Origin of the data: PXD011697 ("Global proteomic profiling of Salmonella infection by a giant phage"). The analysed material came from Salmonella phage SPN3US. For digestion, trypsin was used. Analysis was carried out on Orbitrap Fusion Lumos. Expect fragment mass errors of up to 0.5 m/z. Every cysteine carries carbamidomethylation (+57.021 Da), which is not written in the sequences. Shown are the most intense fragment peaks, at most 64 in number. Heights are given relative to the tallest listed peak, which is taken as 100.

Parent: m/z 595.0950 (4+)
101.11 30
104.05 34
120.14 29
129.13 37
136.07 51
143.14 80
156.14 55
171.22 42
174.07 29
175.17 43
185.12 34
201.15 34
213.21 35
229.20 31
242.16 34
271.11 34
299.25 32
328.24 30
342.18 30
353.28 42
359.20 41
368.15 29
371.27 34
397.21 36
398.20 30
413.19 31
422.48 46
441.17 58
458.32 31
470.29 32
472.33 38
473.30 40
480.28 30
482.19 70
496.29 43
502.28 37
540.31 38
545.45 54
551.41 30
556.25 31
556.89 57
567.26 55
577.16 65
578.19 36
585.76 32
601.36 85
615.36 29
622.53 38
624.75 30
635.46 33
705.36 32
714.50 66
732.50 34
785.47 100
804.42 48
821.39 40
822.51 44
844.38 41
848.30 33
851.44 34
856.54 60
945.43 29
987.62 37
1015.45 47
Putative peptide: AAQGIVPKPLDATQMAALVELLK
Certainty: 99%
Molecular formula: C107H185N27O31S; Bond coverage: 11 of 22; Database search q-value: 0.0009; Residues the ladder does not order: P7-Q14, E20-K23
Peaks accounted for: 104.05 immonium M | 143.14 b2 | 242.16 y2-H2O | 271.11 b3 | 328.24 b4 | 441.17 b5 | 502.28 y4 | 540.31 b6 | 601.36 y5 | 714.50 y6 | 785.47 y7 | 856.54 y8 | 987.62 y9